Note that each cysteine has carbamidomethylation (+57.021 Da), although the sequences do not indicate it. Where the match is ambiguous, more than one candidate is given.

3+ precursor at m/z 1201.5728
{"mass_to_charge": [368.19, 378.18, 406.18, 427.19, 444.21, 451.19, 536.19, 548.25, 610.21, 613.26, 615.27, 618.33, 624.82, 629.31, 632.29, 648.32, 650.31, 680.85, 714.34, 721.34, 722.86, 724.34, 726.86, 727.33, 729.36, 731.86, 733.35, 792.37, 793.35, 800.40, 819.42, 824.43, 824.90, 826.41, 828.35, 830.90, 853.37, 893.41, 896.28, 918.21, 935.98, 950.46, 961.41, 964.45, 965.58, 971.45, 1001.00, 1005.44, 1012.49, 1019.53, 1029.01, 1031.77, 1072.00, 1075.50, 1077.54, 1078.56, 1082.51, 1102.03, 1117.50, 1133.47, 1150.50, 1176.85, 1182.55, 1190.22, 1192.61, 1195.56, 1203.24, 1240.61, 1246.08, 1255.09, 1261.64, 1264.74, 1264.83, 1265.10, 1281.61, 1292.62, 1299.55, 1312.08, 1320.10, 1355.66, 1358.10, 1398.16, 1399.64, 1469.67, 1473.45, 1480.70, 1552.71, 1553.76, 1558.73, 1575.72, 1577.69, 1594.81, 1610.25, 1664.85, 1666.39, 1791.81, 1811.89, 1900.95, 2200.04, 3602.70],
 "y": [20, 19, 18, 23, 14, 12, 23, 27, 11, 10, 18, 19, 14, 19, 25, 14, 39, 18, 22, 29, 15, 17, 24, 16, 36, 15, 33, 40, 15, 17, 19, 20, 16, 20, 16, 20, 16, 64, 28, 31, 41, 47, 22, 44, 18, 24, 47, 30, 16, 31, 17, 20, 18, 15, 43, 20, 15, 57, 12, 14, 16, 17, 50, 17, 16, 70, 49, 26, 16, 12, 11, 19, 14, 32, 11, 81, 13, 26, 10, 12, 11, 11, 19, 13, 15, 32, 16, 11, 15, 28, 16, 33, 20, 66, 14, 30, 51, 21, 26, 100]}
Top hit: TNVANFPGHSGPITSIAFSEN[Deamidated]GYYLATAADDSSVK
Certainty: 85%
Modifications: deamidation on N21 | Calculated mass: 3601.6849 Da | Precursor error: +3.2 ppm | Bonds covered: 16 of 34 | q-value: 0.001 | Measured neutral mass: 3601.697 Da
Peak assignments: p 3602.70 | b13 1292.62 | p-H2O 3+ 1195.56 | b17 1664.85 | y9 893.41 | b18 1811.89 | y10 964.45 | y11 1077.54 | y8 792.37 | y6 650.31 | b15 1480.70 | y17 1791.81 | y19 2+ 1005.44 | y7 721.34 | y15 1575.72 | b22 2200.04 | y12 1240.61 | y6-H2O 632.29 | y18-NH3 2+ 961.41 | b4-H2O 368.19 | b6-H2O 629.31 | b21 2+ 1072.00 | b7-NH3 727.33 | b11 1082.51 | b15-H2O 2+ 731.86 | y29-H2O 2+ 1469.67 | b26 2+ 1355.66 | b24-NH3 2+ 1255.09 | b25 2+ 1320.10

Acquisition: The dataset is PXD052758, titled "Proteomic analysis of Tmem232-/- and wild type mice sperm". The sample under study is from Mus musculus. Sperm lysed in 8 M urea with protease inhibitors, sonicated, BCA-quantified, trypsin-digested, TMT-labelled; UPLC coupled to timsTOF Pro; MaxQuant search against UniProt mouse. Protease for the digest: trypsin. The instrument was timsTOF Pro. Fragment m/z values are singly charged equivalents where a charge could be assigned, and as recorded otherwise.